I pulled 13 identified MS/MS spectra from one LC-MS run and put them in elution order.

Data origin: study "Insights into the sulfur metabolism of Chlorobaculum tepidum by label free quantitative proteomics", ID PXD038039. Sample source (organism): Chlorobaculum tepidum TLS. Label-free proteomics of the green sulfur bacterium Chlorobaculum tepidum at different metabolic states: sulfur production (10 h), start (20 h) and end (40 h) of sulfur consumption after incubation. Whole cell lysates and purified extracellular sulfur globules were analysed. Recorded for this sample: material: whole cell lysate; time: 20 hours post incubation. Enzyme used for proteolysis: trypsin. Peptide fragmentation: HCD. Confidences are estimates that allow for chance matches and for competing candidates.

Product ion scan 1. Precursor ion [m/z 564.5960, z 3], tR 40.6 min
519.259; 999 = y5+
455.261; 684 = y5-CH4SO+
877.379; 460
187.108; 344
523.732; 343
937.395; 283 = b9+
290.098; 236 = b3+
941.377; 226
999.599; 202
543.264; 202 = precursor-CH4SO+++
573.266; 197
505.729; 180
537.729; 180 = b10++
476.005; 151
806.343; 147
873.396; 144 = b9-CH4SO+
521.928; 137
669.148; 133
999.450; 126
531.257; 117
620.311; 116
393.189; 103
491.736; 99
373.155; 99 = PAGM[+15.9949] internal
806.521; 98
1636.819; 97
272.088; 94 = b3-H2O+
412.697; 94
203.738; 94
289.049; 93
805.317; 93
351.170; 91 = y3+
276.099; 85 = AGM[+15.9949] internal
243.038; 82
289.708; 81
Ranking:
* SSDVKDASM[+15.9949]HVPAGM[+15.9949]K (probable, 90%)
Mods: oxidation on M9 and oxidation on M15 | Chemical formula: C68H114N20O26S2 | Monoisotopic mass: 1690.7655 Da | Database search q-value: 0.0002 | Protein's organism: Chlorobaculum tepidum

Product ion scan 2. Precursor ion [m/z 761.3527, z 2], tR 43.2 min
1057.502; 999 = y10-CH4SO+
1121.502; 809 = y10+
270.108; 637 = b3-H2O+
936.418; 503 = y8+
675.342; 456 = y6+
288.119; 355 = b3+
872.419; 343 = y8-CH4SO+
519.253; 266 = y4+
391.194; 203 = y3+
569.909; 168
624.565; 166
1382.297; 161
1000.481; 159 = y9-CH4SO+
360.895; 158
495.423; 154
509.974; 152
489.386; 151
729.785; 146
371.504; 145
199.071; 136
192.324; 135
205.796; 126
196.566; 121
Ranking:
* ASEIGQNM[+15.9949]GVQTDR (probable, 90%)
Mods: oxidation on M8 | Chemical formula: C59H100N20O25S | Monoisotopic mass: 1520.6889 Da | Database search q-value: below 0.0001 | Protein's organism: Chlorobaculum tepidum

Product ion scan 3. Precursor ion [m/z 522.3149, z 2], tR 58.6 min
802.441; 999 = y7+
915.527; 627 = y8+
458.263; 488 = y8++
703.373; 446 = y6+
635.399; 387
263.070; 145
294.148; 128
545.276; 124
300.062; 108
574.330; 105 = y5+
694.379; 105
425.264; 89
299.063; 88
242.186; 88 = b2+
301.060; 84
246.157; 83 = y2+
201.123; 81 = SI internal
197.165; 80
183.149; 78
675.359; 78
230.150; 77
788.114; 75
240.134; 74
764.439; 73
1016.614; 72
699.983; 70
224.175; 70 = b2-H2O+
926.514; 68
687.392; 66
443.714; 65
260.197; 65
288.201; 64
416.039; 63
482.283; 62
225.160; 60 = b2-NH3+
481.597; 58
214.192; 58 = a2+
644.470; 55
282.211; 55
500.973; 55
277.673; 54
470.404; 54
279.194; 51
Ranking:
* KLVEQSIAR (confident, 99%)
Mods: none | Chemical formula: C45H82N14O14 | Monoisotopic mass: 1042.6135 Da | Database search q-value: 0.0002 | Protein's organism: Chlorobaculum tepidum

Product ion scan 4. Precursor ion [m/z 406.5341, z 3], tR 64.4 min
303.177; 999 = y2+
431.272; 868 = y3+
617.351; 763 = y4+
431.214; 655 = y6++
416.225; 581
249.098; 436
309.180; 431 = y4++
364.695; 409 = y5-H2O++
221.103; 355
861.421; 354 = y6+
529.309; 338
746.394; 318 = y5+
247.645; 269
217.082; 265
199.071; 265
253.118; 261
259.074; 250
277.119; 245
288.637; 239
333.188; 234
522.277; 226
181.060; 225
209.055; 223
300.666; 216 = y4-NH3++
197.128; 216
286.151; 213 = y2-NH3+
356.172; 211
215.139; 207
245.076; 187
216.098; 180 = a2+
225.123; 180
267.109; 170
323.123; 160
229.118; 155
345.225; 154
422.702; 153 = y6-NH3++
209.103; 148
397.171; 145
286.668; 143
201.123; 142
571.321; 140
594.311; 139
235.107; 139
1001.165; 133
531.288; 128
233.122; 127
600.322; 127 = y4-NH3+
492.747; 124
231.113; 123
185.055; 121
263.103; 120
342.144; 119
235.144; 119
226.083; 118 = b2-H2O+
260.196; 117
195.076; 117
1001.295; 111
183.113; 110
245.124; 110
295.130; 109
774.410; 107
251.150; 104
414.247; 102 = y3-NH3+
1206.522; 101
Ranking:
* NELDEWKQR (confident, 99%)
Mods: none | Chemical formula: C52H80N16O18 | Monoisotopic mass: 1216.5836 Da | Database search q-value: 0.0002 | Protein's organism: Chlorobaculum tepidum

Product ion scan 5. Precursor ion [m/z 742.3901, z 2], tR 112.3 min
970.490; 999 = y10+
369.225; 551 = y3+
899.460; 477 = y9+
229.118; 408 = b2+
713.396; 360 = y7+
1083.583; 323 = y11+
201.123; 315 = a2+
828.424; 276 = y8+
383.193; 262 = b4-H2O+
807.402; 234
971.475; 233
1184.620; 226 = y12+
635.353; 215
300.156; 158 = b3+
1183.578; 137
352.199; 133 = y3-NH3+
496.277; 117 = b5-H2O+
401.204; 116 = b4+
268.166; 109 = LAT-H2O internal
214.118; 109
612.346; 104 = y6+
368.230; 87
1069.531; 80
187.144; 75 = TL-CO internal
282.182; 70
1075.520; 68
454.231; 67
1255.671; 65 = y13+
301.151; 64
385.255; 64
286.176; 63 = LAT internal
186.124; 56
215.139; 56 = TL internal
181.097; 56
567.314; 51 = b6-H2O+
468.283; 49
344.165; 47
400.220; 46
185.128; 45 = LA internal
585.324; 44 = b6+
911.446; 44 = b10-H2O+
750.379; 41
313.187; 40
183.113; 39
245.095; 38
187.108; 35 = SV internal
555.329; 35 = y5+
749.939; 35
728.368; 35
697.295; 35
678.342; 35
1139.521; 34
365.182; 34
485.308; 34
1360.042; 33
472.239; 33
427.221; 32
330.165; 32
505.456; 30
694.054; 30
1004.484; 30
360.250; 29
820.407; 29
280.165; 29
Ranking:
* DLATLAADTGSVPPR (confident, 99%)
Mods: none | Chemical formula: C63H106N18O23 | Monoisotopic mass: 1482.7678 Da | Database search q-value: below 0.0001 | Protein's organism: Chlorobaculum tepidum

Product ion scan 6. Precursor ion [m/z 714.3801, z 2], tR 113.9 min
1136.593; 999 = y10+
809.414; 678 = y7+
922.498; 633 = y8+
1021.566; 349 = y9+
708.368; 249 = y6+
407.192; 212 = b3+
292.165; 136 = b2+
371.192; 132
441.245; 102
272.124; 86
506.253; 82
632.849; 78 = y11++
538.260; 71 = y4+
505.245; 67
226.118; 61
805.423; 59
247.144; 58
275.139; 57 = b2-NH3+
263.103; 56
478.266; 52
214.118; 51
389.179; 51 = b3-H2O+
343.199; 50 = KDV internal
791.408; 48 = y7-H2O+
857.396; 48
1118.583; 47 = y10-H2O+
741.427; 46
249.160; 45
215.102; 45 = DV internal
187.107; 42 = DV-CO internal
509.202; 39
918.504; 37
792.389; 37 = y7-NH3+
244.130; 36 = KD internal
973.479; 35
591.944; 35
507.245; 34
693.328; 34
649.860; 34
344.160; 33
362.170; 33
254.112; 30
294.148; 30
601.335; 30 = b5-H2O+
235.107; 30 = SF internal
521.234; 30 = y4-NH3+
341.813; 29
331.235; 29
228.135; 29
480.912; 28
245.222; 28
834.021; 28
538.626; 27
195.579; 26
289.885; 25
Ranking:
* YKDVITGLSFER (confident, 99%)
Mods: none | Chemical formula: C65H102N16O20 | Monoisotopic mass: 1426.7456 Da | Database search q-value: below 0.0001 | Protein's organism: Chlorobaculum tepidum

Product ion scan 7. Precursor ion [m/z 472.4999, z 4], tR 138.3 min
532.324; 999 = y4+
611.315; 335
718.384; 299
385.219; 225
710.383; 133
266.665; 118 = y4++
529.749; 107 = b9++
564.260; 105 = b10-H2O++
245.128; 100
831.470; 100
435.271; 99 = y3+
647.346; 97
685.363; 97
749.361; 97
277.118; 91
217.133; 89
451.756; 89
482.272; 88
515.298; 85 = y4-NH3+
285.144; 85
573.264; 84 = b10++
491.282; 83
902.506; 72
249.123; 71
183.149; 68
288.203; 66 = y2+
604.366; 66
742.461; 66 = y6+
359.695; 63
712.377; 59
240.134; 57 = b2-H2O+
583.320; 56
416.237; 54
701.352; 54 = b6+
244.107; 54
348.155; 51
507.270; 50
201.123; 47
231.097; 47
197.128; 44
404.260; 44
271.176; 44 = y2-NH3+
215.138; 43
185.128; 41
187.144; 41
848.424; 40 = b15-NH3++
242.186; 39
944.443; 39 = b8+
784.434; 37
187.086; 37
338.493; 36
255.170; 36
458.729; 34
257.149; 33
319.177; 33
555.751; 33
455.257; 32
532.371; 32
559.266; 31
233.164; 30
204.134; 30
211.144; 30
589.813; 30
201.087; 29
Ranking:
* KEKGEEGWNSPIPFLR (probable, 90%)
Mods: none | Chemical formula: C86H131N23O25 | Monoisotopic mass: 1885.9686 Da | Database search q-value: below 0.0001

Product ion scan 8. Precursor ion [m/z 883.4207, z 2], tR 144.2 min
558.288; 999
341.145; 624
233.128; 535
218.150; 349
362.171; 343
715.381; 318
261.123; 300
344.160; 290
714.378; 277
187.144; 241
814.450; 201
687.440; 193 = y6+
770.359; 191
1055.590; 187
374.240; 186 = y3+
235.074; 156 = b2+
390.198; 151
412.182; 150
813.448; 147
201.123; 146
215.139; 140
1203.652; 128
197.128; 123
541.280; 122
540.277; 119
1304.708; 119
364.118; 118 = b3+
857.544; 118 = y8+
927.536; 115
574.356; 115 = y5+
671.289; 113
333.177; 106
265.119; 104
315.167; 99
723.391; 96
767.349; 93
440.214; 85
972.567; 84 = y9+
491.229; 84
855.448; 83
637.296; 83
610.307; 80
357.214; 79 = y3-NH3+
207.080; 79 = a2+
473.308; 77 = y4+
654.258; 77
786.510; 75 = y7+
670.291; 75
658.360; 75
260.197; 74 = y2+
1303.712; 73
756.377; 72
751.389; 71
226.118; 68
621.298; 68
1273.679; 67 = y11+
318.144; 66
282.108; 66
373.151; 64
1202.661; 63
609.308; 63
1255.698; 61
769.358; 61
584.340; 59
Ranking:
* M[+15.9949]SEEDWDAVLTVNLK (probable, 90%)
Mods: oxidation on M1 | Chemical formula: C76H120N18O28S | Monoisotopic mass: 1764.8240 Da | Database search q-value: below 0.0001 | Protein's organism: Chlorobaculum tepidum

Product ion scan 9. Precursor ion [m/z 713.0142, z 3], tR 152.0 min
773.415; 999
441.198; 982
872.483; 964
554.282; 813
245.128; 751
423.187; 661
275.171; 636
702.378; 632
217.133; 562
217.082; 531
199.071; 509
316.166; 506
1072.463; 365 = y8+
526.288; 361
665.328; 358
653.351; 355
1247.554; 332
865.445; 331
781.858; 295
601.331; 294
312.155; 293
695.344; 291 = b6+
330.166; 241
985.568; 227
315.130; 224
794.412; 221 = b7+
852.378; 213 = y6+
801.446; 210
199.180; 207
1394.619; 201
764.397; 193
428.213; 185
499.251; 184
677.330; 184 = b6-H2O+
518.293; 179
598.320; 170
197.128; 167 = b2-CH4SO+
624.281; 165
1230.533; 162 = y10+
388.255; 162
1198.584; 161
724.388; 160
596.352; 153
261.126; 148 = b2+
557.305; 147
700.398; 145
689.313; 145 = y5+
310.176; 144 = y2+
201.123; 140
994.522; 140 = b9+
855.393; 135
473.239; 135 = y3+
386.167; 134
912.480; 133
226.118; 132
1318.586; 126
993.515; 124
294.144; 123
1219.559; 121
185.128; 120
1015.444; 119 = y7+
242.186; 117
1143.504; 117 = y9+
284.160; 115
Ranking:
* IM[+15.9949]LGTYVLSAGYYDTYYK (probable, 90%)
Mods: oxidation on M2 | Chemical formula: C101H145N19O30S | Monoisotopic mass: 2136.0125 Da | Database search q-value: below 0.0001 | Protein's organism: Chlorobaculum tepidum

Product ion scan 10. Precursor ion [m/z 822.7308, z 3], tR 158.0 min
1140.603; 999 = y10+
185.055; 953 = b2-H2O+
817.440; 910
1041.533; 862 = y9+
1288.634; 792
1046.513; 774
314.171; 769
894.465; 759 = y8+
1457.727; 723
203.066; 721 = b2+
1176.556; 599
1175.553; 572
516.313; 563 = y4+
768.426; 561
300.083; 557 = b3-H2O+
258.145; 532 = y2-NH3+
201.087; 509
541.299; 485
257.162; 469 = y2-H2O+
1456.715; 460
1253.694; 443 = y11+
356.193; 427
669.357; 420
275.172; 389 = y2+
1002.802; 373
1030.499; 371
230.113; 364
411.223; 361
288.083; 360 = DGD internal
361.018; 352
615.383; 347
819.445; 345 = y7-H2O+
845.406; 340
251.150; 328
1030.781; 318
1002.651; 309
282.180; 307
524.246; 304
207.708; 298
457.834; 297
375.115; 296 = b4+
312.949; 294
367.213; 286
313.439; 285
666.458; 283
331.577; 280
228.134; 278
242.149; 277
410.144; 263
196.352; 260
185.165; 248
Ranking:
* DSDGDSIESGLHIVFGGYTQLQK (probable, 90%)
Mods: none | Chemical formula: C107H164N28O39 | Monoisotopic mass: 2465.1710 Da | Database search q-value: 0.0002 | Protein's organism: Chlorobaculum tepidum
Another precursor seems to contribute: AELVQQVIQPALENDSDVILDR, 3+, precursor 822.43. Ions: b2+ 201.087, b3+ 314.171, b5+ 541.299, y5+ 615.383, b6+ 669.357, b7+ 768.426, y7+ 817.440, y9+ 1046.513, y10+ 1175.553, y11+ 1288.634

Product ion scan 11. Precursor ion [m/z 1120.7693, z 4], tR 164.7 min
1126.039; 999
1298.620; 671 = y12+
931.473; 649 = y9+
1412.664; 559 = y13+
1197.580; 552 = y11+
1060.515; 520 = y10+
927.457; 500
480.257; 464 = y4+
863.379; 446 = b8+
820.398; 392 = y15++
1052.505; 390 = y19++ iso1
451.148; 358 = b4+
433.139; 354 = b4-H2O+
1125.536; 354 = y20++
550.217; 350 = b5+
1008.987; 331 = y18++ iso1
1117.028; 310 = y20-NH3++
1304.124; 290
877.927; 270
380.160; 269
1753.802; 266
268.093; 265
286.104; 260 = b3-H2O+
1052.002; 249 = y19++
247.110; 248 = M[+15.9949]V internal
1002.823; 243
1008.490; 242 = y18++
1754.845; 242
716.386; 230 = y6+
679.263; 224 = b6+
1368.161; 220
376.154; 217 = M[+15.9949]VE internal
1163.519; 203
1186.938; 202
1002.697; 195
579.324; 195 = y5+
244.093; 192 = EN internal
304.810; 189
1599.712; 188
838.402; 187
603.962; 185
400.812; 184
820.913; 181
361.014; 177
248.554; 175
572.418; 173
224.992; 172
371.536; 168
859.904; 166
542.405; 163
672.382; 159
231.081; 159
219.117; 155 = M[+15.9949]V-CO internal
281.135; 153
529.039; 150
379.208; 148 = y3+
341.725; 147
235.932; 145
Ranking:
* DSTM[+15.9949]VEIALQYNDSYQENIFSYVNNINTHEGGTHVTGFR (probable, 90%)
Mods: oxidation on M4 | Chemical formula: C194H287N53O68S | Monoisotopic mass: 4479.0350 Da | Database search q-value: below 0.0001 | Protein's organism: Chlorobaculum tepidum

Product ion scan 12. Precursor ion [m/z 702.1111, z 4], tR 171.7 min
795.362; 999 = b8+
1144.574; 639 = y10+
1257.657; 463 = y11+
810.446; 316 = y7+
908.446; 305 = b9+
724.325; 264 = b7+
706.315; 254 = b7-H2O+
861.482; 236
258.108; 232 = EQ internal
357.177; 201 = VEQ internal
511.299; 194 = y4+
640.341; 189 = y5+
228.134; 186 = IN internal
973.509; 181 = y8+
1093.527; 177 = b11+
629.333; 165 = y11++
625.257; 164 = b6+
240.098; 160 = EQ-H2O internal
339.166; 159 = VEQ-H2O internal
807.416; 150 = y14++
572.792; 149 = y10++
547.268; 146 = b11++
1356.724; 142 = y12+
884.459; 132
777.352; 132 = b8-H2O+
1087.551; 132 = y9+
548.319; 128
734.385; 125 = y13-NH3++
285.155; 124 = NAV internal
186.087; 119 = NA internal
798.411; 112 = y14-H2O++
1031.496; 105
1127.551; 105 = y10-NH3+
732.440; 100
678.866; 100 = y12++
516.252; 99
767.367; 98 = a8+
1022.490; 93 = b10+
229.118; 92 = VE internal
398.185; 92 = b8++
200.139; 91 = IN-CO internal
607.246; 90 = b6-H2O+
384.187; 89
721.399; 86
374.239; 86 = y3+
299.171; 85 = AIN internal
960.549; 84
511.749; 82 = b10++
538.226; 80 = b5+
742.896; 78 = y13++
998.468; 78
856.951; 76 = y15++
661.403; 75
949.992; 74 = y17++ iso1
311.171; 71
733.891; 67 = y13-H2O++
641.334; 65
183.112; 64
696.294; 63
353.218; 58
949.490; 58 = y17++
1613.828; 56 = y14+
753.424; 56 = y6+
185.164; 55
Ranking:
* GVHDESVAINAVEQVLGNYGIEHNLK (confident, 99%)
Mods: none | Chemical formula: C122H193N35O41 | Monoisotopic mass: 2804.4093 Da | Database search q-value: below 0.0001

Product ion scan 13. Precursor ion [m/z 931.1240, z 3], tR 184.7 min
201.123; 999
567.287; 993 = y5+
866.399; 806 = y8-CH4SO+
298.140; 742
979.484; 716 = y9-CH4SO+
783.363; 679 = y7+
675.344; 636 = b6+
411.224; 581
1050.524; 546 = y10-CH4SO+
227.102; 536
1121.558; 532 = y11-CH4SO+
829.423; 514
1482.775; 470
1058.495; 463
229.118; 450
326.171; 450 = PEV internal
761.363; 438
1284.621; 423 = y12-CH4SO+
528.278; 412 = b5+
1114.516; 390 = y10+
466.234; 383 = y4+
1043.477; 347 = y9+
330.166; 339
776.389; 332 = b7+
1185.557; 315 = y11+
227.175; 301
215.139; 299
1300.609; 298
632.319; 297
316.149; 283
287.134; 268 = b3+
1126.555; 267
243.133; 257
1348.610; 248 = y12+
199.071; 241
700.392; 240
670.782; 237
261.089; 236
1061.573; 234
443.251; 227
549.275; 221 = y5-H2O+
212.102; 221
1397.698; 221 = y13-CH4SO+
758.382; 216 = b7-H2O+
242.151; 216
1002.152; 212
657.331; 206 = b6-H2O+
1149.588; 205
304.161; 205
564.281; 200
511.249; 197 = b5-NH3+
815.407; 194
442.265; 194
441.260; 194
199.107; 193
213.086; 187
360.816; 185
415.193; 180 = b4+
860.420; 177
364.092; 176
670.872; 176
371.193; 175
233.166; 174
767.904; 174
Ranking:
* TGQQLFTPEVASALYAAIM[+15.9949]TDTGSFR (probable, 90%)
Mods: oxidation on M19 | Chemical formula: C123H191N31O41S | Monoisotopic mass: 2790.3534 Da | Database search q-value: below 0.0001 | Protein's organism: Chlorobaculum tepidum